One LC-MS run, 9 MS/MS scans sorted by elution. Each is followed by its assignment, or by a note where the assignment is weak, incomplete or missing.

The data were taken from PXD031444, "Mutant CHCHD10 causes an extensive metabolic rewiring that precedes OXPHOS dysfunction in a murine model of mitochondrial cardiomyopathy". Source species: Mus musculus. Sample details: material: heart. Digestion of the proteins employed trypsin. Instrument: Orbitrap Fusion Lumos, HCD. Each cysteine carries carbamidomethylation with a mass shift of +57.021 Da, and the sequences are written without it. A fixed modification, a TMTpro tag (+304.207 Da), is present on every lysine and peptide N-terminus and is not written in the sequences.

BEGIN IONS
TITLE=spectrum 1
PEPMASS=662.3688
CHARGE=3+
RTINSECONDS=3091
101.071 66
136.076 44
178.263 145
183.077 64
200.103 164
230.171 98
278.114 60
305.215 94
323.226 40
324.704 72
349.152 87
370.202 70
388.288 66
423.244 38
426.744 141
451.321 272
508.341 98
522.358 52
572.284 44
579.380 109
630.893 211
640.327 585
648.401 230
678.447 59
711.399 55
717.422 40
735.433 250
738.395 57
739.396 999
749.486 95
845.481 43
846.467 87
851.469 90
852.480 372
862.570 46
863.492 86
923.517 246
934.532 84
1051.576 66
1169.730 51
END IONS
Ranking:
1. GYDVIAQAQSGT(-h2o)GK | 0.85
Molecular formula: C75[13C]14H143N19[15N]4O27 | Precursor error: -1.5 ppm | Explained intensity: 72% | Residues the ladder does not order: G1-D3, G11-T12
Peaks accounted for: [(101.071, "imm Q"), (136.076, "imm Y"), (200.103, "internal AQ"), (305.215, "whole tag"), (324.704, "y4²⁺"), (423.244, "y6-H2O²⁺"), (451.321, "y1"), (508.341, "y2"), (640.327, "b3"), (648.401, "y4"), (711.399, "a4"), (717.422, "y5-H2O"), (735.433, "y5"), (739.396, "b4"), (845.481, "y6-H2O"), (846.467, "y6-NH3"), (852.480, "b5"), (863.492, "y6"), (923.517, "b6"), (934.532, "y7"), (1051.576, "b7")]

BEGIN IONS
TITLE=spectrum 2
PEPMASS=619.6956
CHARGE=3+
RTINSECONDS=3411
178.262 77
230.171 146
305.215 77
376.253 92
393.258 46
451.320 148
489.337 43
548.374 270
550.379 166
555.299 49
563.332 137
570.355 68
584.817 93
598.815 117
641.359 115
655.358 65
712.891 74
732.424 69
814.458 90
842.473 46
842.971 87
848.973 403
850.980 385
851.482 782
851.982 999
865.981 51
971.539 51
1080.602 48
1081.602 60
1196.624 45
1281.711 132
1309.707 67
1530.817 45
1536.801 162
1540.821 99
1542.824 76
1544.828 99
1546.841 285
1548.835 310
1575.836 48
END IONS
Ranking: unassigned

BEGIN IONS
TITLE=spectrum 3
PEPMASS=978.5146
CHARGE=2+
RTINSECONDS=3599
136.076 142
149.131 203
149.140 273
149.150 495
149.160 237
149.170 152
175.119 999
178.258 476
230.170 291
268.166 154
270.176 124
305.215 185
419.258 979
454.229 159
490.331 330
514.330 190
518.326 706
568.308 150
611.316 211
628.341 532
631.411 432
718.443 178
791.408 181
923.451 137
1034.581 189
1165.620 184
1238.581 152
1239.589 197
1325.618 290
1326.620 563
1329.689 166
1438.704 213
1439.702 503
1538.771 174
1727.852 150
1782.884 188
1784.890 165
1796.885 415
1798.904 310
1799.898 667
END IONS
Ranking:
1. NVLSGGTTMYPGIADR | 0.99
Molecular formula: C78[13C]7H139N21[15N]2O27S | Precursor error: +2.0 ppm | Explained intensity: 52% | Residues the ladder does not order: G5-T8, P11-D15
Peaks accounted for: [(136.076, "imm Y"), (175.119, "y1"), (268.166, "internal PGI"), (305.215, "whole tag"), (419.258, "b1"), (454.229, "internal PGIAD"), (490.331, "a2"), (518.326, "b2"), (611.316, "y6-NH3"), (628.341, "y6"), (631.411, "b3"), (718.443, "b4"), (791.408, "y7"), (1034.581, "b8"), (1165.620, "b9"), (1238.581, "y12"), (1239.589, "y12 M+1"), (1325.618, "y13"), (1438.704, "y14")]

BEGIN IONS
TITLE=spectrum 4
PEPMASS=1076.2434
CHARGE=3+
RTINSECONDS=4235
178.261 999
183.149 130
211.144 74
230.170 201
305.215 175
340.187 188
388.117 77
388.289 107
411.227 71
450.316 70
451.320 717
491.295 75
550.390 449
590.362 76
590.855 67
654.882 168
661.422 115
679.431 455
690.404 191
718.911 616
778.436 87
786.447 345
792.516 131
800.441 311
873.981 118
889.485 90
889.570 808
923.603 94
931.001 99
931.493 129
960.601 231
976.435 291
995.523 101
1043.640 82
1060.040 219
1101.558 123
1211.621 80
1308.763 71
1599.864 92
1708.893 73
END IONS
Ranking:
1. WKAANEAGYFNEEM(ox)APIEVK picked at isotope +1 | 0.99
Molecular formula: C128[13C]21H228N28[15N]6O42S | Explained intensity: 68% | From protein: 3-ketoacyl-CoA thiolase, mitochondrial (Acaa2, Q8BWT1) | Residues the ladder does not order: A3-N5
Peaks accounted for: [(183.149, "internal PI-CO"), (211.144, "internal PI"), (305.215, "whole tag"), (340.187, "internal PIE"), (411.227, "internal APIE"), (451.320, "y1"), (491.295, "b1"), (550.390, "y2"), (590.362, "b5²⁺"), (654.882, "b6²⁺"), (661.422, "y3-H2O"), (679.431, "y3"), (690.404, "b7²⁺"), (718.911, "b8²⁺"), (792.516, "y4"), (800.441, "b9²⁺"), (873.981, "b10²⁺"), (889.570, "y5"), (923.603, "b2"), (931.001, "b11²⁺"), (960.601, "y6"), (995.523, "b12²⁺"), (1043.640, "y7-CH4SO"), (1060.040, "b13²⁺"), (1308.763, "b6"), (1599.864, "b9")]

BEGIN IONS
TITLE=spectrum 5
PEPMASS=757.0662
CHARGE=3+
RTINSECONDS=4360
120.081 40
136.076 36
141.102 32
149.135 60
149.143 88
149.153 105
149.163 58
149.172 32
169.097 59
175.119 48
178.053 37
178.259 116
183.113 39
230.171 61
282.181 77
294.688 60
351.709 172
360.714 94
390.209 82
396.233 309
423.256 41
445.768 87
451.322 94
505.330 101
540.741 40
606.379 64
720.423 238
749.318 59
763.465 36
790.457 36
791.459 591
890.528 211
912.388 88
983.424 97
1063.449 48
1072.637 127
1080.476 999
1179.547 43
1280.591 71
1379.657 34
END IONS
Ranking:
1. TVTNAVVTVPAYFN(-nh3)DSQR | 0.70
Peaks accounted for: [(120.081, "imm F"), (136.076, "imm Y"), (141.102, "internal PA-CO"), (169.097, "internal PA"), (175.119, "y1"), (390.209, "y3"), (505.330, "b2"), (540.741, "y9²⁺"), (606.379, "b3"), (720.423, "b4"), (749.318, "y6"), (763.465, "a5"), (791.459, "b5"), (890.528, "b6"), (912.388, "y7"), (983.424, "y8"), (1063.449, "y9-NH3"), (1072.637, "b8-H2O"), (1080.476, "y9"), (1179.547, "y10"), (1280.591, "y11"), (1379.657, "y12")]

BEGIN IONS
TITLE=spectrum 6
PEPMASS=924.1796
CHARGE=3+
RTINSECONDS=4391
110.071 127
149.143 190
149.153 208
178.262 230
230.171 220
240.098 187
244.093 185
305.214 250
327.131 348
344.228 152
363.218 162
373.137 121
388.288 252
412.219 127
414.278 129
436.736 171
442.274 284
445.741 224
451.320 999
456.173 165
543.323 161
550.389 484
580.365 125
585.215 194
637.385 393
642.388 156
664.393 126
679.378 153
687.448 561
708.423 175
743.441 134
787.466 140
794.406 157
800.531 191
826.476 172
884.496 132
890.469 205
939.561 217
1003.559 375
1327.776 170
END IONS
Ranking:
1. HTVTM(ox)IPGDGIGPELMLHVK picked at isotope +1 | 0.99
Molecular formula: C111[13C]14H207N27[15N]4O34S2 | Explained intensity: 63% | From protein: Isocitrate dehydrogenase [NAD] subunit gamma 1, mitochondrial (Idh3g, P70404) | Residues the ladder does not order: P7-I11, G12-M16
Peaks accounted for: [(110.071, "imm H"), (305.214, "whole tag"), (327.131, "internal PGDG"), (344.228, "y3²⁺"), (363.218, "b4-H2O²⁺"), (414.278, "a1"), (436.736, "b5-H2O²⁺"), (442.274, "b1"), (445.741, "b5²⁺"), (451.320, "y1"), (543.323, "b2"), (550.389, "y2"), (642.388, "b3"), (664.393, "y9²⁺"), (687.448, "y3"), (743.441, "b4"), (800.531, "y4"), (826.476, "b5-CH4SO"), (890.469, "b5"), (939.561, "b6-CH4SO"), (1003.559, "b6"), (1327.776, "y9")]

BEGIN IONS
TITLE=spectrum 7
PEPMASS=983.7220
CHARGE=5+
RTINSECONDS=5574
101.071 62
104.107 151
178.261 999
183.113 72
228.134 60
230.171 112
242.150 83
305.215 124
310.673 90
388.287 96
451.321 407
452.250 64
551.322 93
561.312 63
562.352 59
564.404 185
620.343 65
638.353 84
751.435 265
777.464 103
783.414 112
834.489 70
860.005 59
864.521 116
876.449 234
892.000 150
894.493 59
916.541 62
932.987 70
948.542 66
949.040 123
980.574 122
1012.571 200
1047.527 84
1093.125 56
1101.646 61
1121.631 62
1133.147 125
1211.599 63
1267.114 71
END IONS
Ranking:
1. M(ox)VSLLQEKNDLQLQVQAEQDNLADAEERCDQLIK picked at isotope +1 | 0.70
2. M(ox)VSLLQEKNDLQLQVQ(deam)AEQDNLADAEERCDQLIK | 0.15
From protein: Myosin-7 (Myh7, Q91Z83)
Peaks accounted for (top candidate): [(101.071, "imm Q"), (228.134, "internal QV"), (242.150, "internal LQ"), (305.215, "whole tag"), (451.321, "y1"), (452.250, "b1"), (551.322, "b2"), (562.352, "internal EK"), (564.404, "y2"), (620.343, "b3-H2O"), (638.353, "b3"), (751.435, "b4"), (777.464, "b8²⁺"), (783.414, "y10²⁺"), (834.489, "b9²⁺"), (864.521, "b5"), (876.449, "y12²⁺"), (892.000, "b10²⁺"), (932.987, "y13²⁺"), (948.542, "b11²⁺"), (949.040, "b11²⁺ M+1"), (1012.571, "b12²⁺"), (1047.527, "y15²⁺"), (1121.631, "b7"), (1133.147, "b14²⁺"), (1211.599, "y18²⁺"), (1267.114, "y19-NH3²⁺")]

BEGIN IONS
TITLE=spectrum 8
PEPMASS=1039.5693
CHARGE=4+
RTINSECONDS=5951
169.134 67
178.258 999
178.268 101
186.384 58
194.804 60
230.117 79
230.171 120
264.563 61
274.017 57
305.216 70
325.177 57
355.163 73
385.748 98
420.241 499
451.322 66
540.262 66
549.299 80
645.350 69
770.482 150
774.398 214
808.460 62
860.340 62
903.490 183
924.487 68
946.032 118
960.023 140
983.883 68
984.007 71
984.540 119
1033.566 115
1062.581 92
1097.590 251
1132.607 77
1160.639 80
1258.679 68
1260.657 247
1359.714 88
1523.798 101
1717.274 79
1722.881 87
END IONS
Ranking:
1. DPQEPIMKEEIFGPVLTVYVYPDDKYR picked at isotope +1 | 0.90
Molecular formula: C174[13C]21H300N36[15N]6O54S | Explained intensity: 49% | From protein: Delta-1-pyrroline-5-carboxylate dehydrogenase, mitochondrial (Aldh4a1, Q8CHT0) | Residues the ladder does not order: P2-Q3, P5-I6, M7-E10, G13-L16, T17-Y19, P22-D24, K25-R27
Peaks accounted for: [(305.216, "whole tag"), (355.163, "internal PQE"), (385.748, "y3²⁺"), (420.241, "b1"), (549.299, "y6²⁺"), (645.350, "b3"), (770.482, "y3"), (774.398, "b4"), (903.490, "b10²⁺"), (960.023, "b11²⁺"), (984.540, "b6"), (1033.566, "b12²⁺"), (1097.590, "y6"), (1258.679, "b17-NH3²⁺"), (1260.657, "y7"), (1359.714, "y8"), (1722.881, "y11")]

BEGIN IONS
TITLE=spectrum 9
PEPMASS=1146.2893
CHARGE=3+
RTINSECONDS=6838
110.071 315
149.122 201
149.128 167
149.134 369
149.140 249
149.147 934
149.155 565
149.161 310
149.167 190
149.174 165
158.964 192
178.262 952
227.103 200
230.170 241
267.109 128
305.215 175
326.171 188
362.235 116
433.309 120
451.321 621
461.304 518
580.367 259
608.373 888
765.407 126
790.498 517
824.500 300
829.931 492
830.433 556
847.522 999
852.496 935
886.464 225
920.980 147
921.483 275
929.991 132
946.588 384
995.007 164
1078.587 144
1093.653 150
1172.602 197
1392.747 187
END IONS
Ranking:
1. GVFPFPEVSQHELSEINQFVGPLEK picked at isotope +1 | 0.90
2. GVFPFPEVSQHELSEIN(deam)QFVGPLEK | 0.05
Molecular formula: C147[13C]14H245N33[15N]4O45 | Explained intensity: 65% | From protein: Complex I assembly factor ACAD9, mitochondrial (Acad9, Q8JZN5) | Residues the ladder does not order: P4-F5, P6-E7, V8-Q10, E15-Q18, P22-L23
Peaks accounted for (top candidate): [(110.071, "imm H"), (227.103, "internal PE"), (267.109, "internal HE"), (305.215, "whole tag"), (326.171, "internal PEV"), (362.235, "b1"), (433.309, "a2"), (451.321, "y1"), (461.304, "b2"), (580.367, "y2"), (608.373, "b3"), (765.407, "b11²⁺"), (790.498, "y4"), (824.500, "a5"), (829.931, "b12²⁺"), (830.433, "b12²⁺ M+1"), (847.522, "y5"), (852.496, "b5"), (886.464, "b13²⁺"), (920.980, "b14-H2O²⁺"), (921.483, "b14-NH3²⁺"), (929.991, "b14²⁺"), (946.588, "y6"), (1078.587, "b7"), (1093.653, "y7"), (1392.747, "b10")]